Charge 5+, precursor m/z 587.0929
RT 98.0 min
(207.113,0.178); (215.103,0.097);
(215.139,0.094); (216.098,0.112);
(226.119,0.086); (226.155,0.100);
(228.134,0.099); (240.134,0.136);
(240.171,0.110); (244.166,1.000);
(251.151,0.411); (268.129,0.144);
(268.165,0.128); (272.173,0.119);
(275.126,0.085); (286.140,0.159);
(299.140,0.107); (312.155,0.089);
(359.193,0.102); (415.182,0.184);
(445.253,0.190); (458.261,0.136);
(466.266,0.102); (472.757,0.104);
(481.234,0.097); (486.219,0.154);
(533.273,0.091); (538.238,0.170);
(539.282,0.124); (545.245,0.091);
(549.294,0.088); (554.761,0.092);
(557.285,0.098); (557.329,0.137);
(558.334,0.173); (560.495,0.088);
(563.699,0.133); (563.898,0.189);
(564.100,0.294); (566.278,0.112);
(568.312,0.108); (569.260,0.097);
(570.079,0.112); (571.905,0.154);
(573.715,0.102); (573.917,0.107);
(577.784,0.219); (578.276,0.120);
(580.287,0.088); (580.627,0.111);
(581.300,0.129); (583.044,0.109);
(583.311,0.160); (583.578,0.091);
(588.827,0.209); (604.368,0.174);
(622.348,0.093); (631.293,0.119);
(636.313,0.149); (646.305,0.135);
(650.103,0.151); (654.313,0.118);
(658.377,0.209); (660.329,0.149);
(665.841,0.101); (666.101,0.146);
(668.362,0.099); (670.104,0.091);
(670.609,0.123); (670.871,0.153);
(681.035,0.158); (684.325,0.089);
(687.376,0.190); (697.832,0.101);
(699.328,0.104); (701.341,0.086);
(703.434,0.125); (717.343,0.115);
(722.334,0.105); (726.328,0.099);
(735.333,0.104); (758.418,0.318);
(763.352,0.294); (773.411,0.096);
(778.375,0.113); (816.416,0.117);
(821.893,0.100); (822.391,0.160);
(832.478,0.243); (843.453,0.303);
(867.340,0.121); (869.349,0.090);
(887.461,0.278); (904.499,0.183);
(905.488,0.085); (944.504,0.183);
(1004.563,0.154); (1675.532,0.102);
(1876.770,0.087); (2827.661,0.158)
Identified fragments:
588.827  y11++
604.368  y5
636.313  b6
703.434  y6
726.328  b13-H2O++
735.333  b13++
773.411  y15-H2O++
832.478  y7
1004.563  y9
Best hit: AEQHAVQM[Oxidation]AEKETQSATATAEVSELKK
Reliability: very likely, 90%
Next best: nothing close
Mods: oxidation on M8
Formula: C121H203N35O47S
Precursor mass error: -0.3 ppm
Intensity explained: 9%
Cleavages seen: 7 of 26
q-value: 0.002
Protein: Golgin-245 (Golgin245, Q9W1R3)
Observed mass: 2930.428 Da
Stretches of unproven order: A1-V6, Q7-T13, Q14-A16, T17-A18, T19-A20, S23-K27

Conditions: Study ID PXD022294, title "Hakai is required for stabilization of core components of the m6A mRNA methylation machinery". The origin of the sample is Drosophila melanogaster. Sample conditions: strain: S2R+; material: cells; genotype: control knockdown (lacZ dsRNA). Protein digestion was performed with trypsin. Instrument: Q Exactive Plus, HCD.